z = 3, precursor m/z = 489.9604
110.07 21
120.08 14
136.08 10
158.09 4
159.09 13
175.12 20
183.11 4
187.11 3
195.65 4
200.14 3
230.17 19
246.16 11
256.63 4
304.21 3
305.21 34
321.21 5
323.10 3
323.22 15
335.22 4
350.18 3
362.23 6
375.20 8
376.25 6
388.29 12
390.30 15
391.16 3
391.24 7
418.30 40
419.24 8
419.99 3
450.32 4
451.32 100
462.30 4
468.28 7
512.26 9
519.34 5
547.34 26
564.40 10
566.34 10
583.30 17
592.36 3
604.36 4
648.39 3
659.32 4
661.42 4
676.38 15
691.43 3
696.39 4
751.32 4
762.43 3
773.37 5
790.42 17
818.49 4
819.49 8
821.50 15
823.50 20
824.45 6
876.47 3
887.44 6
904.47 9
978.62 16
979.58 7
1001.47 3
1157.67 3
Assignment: (+304.21)-IEENNIK(+304.21), probability 90%; alternatively (+304.21)-LEENNLK(+304.21), probability 5%
The sequence fits with Ile and with Leu.
Matched intensity: 44%
Backbone bonds with an ion: 6 of 6
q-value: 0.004
Neutral mass: 1466.859 Da
Order not shown by the fragments: none
Fragment ions for the first candidate: whole tag at 305.21; a1 at 390.30; b1 at 418.30; y1 at 451.32; a2 at 519.34; b2 at 547.34; y2 at 564.40; a3 at 648.39; y3-NH3 at 661.42; b3 at 676.38; a4 at 762.43; b4 at 790.42; a5 at 876.47; b5-NH3 at 887.44; b5 at 904.47

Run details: The sample was obtained from Mus musculus. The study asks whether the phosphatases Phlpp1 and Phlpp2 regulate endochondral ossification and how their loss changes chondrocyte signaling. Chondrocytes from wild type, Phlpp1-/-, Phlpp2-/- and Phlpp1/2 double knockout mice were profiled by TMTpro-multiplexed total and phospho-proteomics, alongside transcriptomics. Experimental condition: material: chondrocytes; extract: total protein (unenriched); fraction: 11. The peptides result from digestion with trypsin. Analysis was carried out on Orbitrap Fusion Lumos.